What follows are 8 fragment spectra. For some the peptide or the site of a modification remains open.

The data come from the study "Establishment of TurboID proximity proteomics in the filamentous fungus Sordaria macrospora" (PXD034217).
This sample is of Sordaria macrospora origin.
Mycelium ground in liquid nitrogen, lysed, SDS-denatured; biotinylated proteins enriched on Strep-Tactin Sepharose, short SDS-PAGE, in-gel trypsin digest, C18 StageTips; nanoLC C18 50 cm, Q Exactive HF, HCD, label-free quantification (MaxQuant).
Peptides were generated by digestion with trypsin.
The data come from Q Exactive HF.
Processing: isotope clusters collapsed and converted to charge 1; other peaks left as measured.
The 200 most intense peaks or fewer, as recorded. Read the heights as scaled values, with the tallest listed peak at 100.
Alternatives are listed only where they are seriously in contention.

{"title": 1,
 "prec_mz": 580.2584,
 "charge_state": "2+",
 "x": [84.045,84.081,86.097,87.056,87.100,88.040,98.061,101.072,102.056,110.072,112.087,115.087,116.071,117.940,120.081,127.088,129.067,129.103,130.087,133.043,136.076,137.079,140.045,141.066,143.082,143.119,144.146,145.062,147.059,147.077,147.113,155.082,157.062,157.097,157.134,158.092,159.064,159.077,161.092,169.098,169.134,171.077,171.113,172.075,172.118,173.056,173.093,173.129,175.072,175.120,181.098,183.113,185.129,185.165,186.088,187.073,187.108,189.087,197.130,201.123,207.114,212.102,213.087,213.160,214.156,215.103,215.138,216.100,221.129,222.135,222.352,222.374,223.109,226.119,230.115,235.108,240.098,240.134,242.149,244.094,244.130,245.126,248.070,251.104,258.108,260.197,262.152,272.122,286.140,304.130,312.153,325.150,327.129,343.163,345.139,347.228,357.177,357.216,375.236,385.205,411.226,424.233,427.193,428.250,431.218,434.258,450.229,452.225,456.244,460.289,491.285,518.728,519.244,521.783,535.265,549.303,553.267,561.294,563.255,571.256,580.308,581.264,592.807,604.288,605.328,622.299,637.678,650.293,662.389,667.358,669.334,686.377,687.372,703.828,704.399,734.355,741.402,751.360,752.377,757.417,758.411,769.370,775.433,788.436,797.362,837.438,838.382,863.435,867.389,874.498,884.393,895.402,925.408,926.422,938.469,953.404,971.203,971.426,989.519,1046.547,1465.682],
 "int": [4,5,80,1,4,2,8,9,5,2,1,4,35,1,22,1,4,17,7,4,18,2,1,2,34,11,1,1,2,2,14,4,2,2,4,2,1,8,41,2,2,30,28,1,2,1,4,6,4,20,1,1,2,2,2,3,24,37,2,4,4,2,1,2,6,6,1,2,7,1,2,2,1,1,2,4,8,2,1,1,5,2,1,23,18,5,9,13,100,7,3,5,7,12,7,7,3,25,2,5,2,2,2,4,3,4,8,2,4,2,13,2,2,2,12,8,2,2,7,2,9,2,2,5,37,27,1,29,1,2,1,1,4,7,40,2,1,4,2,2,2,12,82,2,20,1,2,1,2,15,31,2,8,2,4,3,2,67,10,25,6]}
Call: STSS[Formyl]FSC[Carbamidomethyl]LSR [uncertain]; else STSSFS[Formyl]C[Carbamidomethyl]LSR [outside chance]
Organism: Homo sapiens
Interpreted peaks, taking the likeliest candidate:
m/z 86.097: imm(L/I)
m/z 87.100: imm(L/I) 13C
m/z 112.087: imm(R-17)
m/z 120.081: imm(F)
m/z 133.043: imm(C(cam))
m/z 158.092: y1-17
m/z 161.092: a2
m/z 171.077: b2-18
m/z 175.120: y1
m/z 189.087: b2
m/z 245.126: y2-17
m/z 258.108: b3-18
m/z 262.152: y2
m/z 375.236: y3
m/z 535.265: y4
m/z 571.256: parent-18^2+
m/z 604.288: y5-18
m/z 622.299: y5
m/z 751.360: y6-18
m/z 769.370: y6
m/z 884.393: y7
m/z 971.426: y8

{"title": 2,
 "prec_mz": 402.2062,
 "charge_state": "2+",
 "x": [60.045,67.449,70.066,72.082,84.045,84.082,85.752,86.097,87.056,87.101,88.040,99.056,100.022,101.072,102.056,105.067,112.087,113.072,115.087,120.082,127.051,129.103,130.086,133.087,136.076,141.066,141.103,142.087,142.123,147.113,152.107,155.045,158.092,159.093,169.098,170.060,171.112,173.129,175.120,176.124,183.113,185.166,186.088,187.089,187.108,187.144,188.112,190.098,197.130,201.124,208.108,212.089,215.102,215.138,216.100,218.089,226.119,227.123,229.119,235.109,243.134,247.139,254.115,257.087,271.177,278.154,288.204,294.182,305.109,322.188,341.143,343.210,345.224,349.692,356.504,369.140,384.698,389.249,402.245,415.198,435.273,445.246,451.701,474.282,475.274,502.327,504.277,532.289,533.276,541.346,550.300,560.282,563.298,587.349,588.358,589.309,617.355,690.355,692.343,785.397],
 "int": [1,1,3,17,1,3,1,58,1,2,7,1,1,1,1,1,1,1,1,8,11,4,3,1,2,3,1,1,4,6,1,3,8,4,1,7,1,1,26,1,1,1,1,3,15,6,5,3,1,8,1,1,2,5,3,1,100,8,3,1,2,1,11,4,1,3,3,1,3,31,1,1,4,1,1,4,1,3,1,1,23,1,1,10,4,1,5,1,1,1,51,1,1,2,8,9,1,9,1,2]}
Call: N[Ammonia-loss]GVDIFR [favoured]
Interpreted peaks:
m/z 72.082: imm(V)
m/z 86.097: imm(L/I)
m/z 87.101: imm(L/I) 13C
m/z 88.040: imm(D)
m/z 112.087: imm(R-17)
m/z 120.082: imm(F)
m/z 127.051: a2
m/z 155.045: b2
m/z 158.092: y1-17
m/z 175.120: y1
m/z 176.124: y1 13C
m/z 187.108: int VD-28
m/z 188.112: int VD-28 13C
m/z 201.124: int DI-28
m/z 215.102: int VD
m/z 226.119: a3
m/z 227.123: a3 13C
m/z 229.119: int DI
m/z 254.115: b3
m/z 322.188: y2
m/z 369.140: b4
m/z 435.273: y3
m/z 532.289: y4-18
m/z 533.276: y4-17
m/z 550.300: y4

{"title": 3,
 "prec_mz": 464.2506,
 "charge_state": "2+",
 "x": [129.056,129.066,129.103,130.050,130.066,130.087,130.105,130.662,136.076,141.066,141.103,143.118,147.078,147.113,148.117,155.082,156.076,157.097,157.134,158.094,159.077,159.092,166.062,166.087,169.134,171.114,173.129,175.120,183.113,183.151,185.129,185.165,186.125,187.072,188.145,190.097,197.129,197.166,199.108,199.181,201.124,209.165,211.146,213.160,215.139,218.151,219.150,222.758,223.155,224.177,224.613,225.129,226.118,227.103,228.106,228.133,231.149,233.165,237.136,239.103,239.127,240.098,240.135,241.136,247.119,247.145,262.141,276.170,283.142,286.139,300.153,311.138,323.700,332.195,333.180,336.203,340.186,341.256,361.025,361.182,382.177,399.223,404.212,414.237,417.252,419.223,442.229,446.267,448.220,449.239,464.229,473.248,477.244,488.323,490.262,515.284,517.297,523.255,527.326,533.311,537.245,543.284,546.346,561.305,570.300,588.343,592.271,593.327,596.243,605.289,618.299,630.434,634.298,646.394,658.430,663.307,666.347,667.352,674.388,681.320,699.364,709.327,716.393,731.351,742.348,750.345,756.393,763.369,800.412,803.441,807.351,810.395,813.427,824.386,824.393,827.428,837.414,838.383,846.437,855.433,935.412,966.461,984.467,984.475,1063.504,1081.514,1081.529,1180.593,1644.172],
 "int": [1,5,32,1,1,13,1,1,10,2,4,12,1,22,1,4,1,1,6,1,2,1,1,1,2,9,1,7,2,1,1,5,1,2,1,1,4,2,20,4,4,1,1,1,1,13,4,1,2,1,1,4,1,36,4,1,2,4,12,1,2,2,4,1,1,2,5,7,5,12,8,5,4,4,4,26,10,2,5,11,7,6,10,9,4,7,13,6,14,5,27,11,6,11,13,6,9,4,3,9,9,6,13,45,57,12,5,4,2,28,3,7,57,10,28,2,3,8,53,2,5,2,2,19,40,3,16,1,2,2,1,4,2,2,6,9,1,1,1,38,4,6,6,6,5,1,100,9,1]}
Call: VAYFALDK with an M+1 precursor [favoured]
Interpreted peaks:
m/z 129.103: y1-18
m/z 130.087: y1-17
m/z 136.076: imm(Y)
m/z 143.118: a2
m/z 147.113: y1
m/z 148.117: y1 13C
m/z 171.114: b2
m/z 262.141: y2
m/z 446.267: y4
m/z 593.327: y5
m/z 756.393: y6
m/z 810.395: y7-17
m/z 827.428: y7

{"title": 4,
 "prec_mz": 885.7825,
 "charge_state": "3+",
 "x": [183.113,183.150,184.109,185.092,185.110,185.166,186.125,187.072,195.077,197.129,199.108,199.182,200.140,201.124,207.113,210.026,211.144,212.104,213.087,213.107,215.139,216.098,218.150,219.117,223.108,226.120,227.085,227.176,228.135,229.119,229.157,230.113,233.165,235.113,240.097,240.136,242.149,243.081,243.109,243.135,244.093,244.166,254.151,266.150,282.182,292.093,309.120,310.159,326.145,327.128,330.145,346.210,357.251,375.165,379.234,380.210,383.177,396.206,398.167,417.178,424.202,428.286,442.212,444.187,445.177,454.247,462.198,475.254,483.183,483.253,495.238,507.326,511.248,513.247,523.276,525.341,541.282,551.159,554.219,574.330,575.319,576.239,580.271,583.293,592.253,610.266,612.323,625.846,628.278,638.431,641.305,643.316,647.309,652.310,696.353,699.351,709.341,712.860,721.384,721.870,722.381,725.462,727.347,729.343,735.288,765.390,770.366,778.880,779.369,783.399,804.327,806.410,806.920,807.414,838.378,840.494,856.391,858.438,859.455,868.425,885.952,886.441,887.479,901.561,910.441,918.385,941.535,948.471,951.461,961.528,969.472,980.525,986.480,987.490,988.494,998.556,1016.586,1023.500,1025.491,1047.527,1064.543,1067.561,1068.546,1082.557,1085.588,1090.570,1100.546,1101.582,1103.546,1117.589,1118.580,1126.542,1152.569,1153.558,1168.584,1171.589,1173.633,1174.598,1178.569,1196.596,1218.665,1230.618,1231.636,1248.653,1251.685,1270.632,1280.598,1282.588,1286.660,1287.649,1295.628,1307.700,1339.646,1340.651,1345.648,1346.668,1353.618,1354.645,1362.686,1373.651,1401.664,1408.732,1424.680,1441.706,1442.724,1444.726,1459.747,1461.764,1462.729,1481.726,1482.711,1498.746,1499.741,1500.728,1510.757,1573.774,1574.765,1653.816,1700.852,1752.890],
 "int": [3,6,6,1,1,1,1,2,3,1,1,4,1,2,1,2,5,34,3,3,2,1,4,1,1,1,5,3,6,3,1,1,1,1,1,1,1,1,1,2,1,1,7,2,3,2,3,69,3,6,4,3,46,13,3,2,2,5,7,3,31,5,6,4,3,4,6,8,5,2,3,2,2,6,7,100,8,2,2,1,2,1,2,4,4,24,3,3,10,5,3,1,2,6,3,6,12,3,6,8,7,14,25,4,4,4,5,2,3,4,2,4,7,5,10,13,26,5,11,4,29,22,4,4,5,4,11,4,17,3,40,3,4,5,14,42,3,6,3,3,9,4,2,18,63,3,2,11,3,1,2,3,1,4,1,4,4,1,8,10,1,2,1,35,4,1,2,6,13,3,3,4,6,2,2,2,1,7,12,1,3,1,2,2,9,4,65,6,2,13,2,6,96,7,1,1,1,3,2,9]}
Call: DASK[Biotin]VELLNPNYSGTDSIPAPIK [probable]
Molecular formula: C117H187N29O39S
Organism: Sordaria macrospora
Residues the ladder does not order: D1-A2, S3-K4, T15-D16, P21-K23
Interpreted peaks:
m/z 183.113: int SI-18
m/z 183.150: int IP-28
m/z 184.109: int NP-28
m/z 185.110: int NP-28 13C
m/z 187.072: b2
m/z 199.182: int LL-28
m/z 200.140: int LN-28
m/z 201.124: int SI
m/z 211.144: int IP
m/z 212.104: int NP
m/z 213.107: int NP 13C
m/z 215.139: int EL-28
m/z 227.176: int LL
m/z 228.135: int LN
m/z 229.119: int VE
m/z 243.135: int EL
m/z 266.150: int PAP
m/z 282.182: int IPA
m/z 326.145: int NPN
m/z 357.251: y3
m/z 375.165: int PNY
m/z 379.234: int IPAP
m/z 424.202: int SK[Biotin]-18
m/z 428.286: y4
m/z 442.212: int SK[Biotin]
m/z 454.247: int K[Biotin]V
m/z 462.198: int PNYS
m/z 495.238: int ASK[Biotin]-18
m/z 513.247: int ASK[Biotin]
m/z 525.341: y5
m/z 541.282: int SK[Biotin]V
m/z 583.293: int K[Biotin]VE
m/z 610.266: b4-18
m/z 612.323: int ASK[Biotin]V
m/z 628.278: b4
m/z 638.431: y6
m/z 699.351: a5
m/z 709.341: b5-18
m/z 721.870: y14-17^2+
m/z 725.462: y7
m/z 727.347: b5
m/z 778.880: y15-17^2+
m/z 838.378: b6-18
m/z 856.391: b6
m/z 941.535: y9
m/z 951.461: b7-18
m/z 969.472: b7
m/z 998.556: y10
m/z 1064.543: b8-18
m/z 1082.557: b8
m/z 1085.588: y11
m/z 1196.596: b9
m/z 1248.653: y12
m/z 1362.686: y13
m/z 1442.724: y14-17
m/z 1459.747: y14

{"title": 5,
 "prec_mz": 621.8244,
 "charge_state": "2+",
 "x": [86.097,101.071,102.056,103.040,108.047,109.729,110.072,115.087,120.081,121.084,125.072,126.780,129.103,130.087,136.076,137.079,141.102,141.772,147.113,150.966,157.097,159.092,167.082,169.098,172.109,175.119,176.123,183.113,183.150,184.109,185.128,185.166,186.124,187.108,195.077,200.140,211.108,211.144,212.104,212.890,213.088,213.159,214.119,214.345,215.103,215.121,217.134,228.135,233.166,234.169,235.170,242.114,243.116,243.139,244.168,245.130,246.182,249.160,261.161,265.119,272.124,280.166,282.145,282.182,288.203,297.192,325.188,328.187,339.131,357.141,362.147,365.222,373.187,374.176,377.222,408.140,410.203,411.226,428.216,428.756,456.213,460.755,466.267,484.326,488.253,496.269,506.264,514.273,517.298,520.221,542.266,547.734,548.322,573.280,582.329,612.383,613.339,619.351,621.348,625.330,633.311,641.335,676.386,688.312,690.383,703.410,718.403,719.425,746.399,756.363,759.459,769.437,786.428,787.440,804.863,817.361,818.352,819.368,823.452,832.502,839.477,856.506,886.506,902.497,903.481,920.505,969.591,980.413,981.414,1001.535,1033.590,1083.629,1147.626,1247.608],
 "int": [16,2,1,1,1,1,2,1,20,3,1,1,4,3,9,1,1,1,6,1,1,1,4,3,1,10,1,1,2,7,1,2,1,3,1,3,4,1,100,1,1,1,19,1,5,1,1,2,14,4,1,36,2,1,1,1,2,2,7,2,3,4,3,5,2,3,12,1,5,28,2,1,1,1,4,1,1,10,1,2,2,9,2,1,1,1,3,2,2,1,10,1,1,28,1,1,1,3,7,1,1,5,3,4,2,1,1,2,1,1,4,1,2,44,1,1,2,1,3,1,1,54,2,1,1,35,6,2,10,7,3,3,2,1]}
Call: [Formyl]-GGVDVPALEMVK [favoured]
Interpreted peaks:
m/z 86.097: imm(L/I)
m/z 102.056: imm(E)
m/z 129.103: y1-18
m/z 130.087: y1-17
m/z 147.113: y1
m/z 214.119: a3
m/z 215.121: a3 13C
m/z 242.114: b3
m/z 243.116: b3 13C
m/z 246.182: y2
m/z 272.124: int GVD
m/z 282.182: int PAL
m/z 339.131: b4-18
m/z 357.141: b4
m/z 374.176: int LEM
m/z 377.222: y3
m/z 411.226: int VDVP
m/z 428.216: a5
m/z 456.213: b5
m/z 488.253: y4-18
m/z 506.264: y4
m/z 542.266: int PALEM
m/z 619.351: y5
m/z 641.335: int PALEMV
m/z 690.383: y6
m/z 769.437: y7-18
m/z 787.440: y7
m/z 886.506: y8
m/z 1001.535: y9

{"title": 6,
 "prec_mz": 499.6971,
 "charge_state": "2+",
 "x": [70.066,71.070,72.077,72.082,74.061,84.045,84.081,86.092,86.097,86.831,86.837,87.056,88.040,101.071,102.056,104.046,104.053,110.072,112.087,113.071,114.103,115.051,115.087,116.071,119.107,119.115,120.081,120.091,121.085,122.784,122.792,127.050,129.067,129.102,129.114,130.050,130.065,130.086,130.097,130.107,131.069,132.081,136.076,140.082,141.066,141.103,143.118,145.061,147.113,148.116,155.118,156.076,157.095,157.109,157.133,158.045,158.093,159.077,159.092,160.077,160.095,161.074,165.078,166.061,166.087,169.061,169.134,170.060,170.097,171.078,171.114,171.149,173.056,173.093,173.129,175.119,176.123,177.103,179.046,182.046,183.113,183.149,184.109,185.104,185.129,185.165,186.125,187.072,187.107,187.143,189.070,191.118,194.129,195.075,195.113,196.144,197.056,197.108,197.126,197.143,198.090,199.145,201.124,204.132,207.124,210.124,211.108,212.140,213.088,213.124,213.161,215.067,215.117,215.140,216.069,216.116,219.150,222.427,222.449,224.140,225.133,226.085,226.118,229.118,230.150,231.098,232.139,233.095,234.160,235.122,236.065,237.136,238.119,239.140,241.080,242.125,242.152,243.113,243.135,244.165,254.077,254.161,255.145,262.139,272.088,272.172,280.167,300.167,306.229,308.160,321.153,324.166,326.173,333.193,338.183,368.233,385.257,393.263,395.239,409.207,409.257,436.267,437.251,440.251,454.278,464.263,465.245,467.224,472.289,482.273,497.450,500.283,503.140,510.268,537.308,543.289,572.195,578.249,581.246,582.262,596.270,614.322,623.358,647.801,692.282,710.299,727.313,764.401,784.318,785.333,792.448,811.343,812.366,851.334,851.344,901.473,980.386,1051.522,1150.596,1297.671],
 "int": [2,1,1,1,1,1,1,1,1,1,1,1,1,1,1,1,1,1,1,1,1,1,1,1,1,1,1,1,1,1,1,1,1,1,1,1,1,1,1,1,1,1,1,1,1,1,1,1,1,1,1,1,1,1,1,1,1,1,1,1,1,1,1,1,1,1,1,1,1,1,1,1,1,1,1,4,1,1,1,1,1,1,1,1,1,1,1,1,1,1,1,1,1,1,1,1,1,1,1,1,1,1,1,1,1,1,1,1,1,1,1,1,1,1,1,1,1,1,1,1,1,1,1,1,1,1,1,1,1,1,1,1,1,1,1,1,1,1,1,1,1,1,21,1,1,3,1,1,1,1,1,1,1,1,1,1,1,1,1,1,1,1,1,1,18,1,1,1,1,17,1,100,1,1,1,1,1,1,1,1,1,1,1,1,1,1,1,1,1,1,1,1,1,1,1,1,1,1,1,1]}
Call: [Formyl]-EGGMEEYR [uncertain]
Interpreted peaks:
m/z 84.045: imm(E-18)
m/z 102.056: imm(E)
m/z 104.053: imm(M)
m/z 112.087: imm(R-17)
m/z 129.114: imm(R)
m/z 130.050: a1
m/z 136.076: imm(Y)
m/z 157.109: y1-18
m/z 158.045: b1
m/z 158.093: y1-17
m/z 175.119: y1
m/z 176.123: y1 13C
m/z 187.072: a2
m/z 197.056: b2-18
m/z 215.067: b2
m/z 216.069: b2 13C
m/z 254.077: b3-18
m/z 272.088: b3
m/z 321.153: y2-17
m/z 338.183: y2
m/z 467.224: y3
m/z 596.270: y4
m/z 727.313: y5

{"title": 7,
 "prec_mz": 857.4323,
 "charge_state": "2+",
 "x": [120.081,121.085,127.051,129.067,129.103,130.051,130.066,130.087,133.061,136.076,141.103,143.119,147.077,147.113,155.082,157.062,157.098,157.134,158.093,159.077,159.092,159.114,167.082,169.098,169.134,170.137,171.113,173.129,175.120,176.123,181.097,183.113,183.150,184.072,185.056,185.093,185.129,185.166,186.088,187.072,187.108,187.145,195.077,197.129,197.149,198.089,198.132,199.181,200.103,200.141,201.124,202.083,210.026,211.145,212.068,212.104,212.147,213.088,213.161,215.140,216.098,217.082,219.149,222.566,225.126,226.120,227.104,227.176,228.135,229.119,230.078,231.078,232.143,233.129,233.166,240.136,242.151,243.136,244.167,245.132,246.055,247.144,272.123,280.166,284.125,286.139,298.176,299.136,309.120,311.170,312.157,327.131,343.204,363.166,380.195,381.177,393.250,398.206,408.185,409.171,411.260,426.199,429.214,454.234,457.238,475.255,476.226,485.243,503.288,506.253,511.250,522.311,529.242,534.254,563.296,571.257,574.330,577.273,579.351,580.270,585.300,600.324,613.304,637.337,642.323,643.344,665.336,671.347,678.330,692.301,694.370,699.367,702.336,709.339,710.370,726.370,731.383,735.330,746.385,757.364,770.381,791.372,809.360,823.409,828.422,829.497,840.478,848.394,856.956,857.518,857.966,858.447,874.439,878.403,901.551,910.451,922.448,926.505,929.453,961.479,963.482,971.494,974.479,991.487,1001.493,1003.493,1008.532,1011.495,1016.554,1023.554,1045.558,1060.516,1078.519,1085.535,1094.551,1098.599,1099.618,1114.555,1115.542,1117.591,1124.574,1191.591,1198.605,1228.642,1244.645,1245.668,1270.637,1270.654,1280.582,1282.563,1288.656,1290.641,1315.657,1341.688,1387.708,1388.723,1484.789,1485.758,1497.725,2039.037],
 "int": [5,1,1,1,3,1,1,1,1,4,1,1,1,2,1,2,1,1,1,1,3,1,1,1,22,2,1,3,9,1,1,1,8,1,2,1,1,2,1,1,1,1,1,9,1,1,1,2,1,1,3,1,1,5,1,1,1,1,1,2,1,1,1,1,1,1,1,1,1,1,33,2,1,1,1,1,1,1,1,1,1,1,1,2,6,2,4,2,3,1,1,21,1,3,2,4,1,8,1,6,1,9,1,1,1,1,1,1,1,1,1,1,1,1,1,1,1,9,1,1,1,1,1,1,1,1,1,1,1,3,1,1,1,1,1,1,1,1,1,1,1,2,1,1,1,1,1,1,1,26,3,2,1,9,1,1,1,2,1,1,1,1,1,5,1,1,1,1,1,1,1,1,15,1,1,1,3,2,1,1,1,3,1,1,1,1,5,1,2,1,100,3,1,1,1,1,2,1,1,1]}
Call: NN[Deamidated]PVPISISVDTWDR [probable]; else N[Deamidated]NPVPISISVDTWDR [outside chance]
Molecular formula: C75H116N20O26
Organism: Sordaria macrospora
Residues the ladder does not order: N1-N2, P5-I6, W13-D14
Interpreted peaks, taking the likeliest candidate:
m/z 158.093: y1-17
m/z 159.092: imm(W)
m/z 159.114: int SV-28
m/z 169.098: int SV-18
m/z 169.134: int PV-28
m/z 170.137: int PV-28 13C
m/z 173.129: int IS-28
m/z 175.120: y1
m/z 176.123: y1 13C
m/z 183.113: int IS-18
m/z 183.150: int PI-28
m/z 185.093: int N[Deamidated]P-28
m/z 187.108: int SV
m/z 197.129: int PV
m/z 198.132: int PV 13C
m/z 201.124: int IS
m/z 202.083: a2
m/z 211.145: int PI
m/z 212.068: b2-18
m/z 212.147: int PI 13C
m/z 213.088: int N[Deamidated]P
m/z 217.082: int DT
m/z 230.078: b2
m/z 231.078: b2 13C
m/z 280.166: int PIS-18
m/z 298.176: int PIS
m/z 299.136: a3
m/z 309.120: b3-18
m/z 312.157: int N[Deamidated]PV
m/z 327.131: b3
m/z 398.206: a4
m/z 408.185: b4-18
m/z 409.171: b4-17
m/z 411.260: int PISI
m/z 426.199: b4
m/z 476.226: y3
m/z 577.273: y4
m/z 692.301: y5
m/z 694.370: y12^2+
m/z 791.372: y6
m/z 878.403: y7
m/z 991.487: y8
m/z 1060.516: y9-18
m/z 1078.519: y9
m/z 1270.637: y11-18
m/z 1288.656: y11
m/z 1484.789: y13

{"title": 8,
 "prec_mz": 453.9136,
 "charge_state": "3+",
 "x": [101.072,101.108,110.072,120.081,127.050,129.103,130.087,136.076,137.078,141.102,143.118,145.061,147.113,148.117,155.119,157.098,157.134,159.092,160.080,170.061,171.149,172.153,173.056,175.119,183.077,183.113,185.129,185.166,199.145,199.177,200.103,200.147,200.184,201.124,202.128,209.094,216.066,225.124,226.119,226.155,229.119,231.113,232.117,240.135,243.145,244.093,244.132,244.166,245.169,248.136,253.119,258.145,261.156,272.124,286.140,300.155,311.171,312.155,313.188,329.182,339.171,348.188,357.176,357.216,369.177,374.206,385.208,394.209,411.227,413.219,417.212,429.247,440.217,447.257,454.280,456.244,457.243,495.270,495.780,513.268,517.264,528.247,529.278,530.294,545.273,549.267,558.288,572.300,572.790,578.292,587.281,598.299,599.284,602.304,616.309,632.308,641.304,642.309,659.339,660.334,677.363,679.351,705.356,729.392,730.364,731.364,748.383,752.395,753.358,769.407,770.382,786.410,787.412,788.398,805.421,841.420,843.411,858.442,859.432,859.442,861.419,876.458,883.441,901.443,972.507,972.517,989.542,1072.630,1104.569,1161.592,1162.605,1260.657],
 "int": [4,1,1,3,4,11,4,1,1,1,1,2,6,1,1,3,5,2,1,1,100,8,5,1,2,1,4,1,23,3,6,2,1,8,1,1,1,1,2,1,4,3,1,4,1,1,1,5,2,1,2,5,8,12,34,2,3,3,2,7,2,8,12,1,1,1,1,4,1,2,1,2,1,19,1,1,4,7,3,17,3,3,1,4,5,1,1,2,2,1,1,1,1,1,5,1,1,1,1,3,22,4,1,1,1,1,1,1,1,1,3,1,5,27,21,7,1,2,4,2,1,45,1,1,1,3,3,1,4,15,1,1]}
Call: VVGDLAQVMVSNK [favoured]
Interpreted peaks:
m/z 101.072: imm(Q)
m/z 101.108: imm(K)
m/z 129.103: y1-18
m/z 130.087: y1-17
m/z 145.061: int GD-28
m/z 147.113: y1
m/z 148.117: y1 13C
m/z 157.098: int VG
m/z 157.134: int LA-28
m/z 171.149: a2
m/z 172.153: a2 13C
m/z 173.056: int GD
m/z 185.129: int LA
m/z 199.145: b2
m/z 200.103: int AQ
m/z 200.147: b2 13C
m/z 201.124: int DL-28
m/z 202.128: int DL-28 13C
m/z 229.119: int DL
m/z 243.145: y2-18
m/z 244.132: y2-17
m/z 261.156: y2
m/z 272.124: int VGD
m/z 286.140: int GDL
m/z 300.155: int DLA
m/z 313.188: int LAQ
m/z 348.188: y3
m/z 357.176: int GDLA
m/z 385.208: int VGDL
m/z 394.209: y7-18^2+
m/z 417.212: int VMVS
m/z 429.247: y4-18
m/z 447.257: y4
m/z 495.270: y9^2+
m/z 572.790: y11-17^2+
m/z 578.292: y5
m/z 660.334: y6-17
m/z 677.363: y6
m/z 787.412: y7-18
m/z 788.398: y7-17
m/z 805.421: y7
m/z 858.442: y8-18
m/z 859.432: y8-17
m/z 859.442: y8-18 13C
m/z 876.458: y8
m/z 972.517: y9-17
m/z 989.542: y9
m/z 1104.569: y10
m/z 1161.592: y11
m/z 1162.605: y11 13C
m/z 1260.657: y12